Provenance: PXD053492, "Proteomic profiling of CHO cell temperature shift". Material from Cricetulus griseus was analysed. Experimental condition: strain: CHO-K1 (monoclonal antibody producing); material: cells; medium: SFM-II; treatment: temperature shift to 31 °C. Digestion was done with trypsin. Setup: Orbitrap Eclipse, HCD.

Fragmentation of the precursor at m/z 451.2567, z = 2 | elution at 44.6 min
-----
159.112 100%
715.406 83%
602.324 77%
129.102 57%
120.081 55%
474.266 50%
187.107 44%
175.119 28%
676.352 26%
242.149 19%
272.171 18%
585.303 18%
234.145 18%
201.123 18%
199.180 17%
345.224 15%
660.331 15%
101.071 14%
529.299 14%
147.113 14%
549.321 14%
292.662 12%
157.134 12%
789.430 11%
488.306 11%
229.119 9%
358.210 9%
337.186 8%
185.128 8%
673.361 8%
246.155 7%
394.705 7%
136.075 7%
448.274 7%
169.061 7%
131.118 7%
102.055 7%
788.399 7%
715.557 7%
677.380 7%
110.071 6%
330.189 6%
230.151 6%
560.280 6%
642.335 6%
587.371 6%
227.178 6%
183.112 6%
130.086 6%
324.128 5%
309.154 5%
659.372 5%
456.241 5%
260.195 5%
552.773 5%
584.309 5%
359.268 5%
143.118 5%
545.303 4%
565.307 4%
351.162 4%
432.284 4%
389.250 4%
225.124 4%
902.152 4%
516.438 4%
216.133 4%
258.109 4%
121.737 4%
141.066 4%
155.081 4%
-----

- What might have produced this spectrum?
  #1 SVIQEVAR [0.99]

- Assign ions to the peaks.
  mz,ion
159.112,a2
715.406,y6
602.324,y5
474.266,y4
187.107,b2
175.119,y1
242.149,internal IQ
585.303,y5-NH3
201.123,internal EV-CO
345.224,y3
101.071,immonium Q
292.662,y5-H2O^2
229.119,internal EV
358.210,y6^2
246.155,y2
102.055,immonium E
584.309,y5-H2O
258.109,internal QE

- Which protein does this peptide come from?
  protein disulfide-isomerase (Tmx3, A0A9J7FHT2), residues 297 to 304 (shared; other genes: 1).

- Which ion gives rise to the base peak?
  The annotation at m/z 159.112 is a2, which stands for the first 2 residues (SV), charge 1+, minus CO.

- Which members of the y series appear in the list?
  y1, y2, y3, y4, y5 and y6.

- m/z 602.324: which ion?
  That peak, m/z 602.324, is y5: the last 5 residues (QEVAR), charge 1+.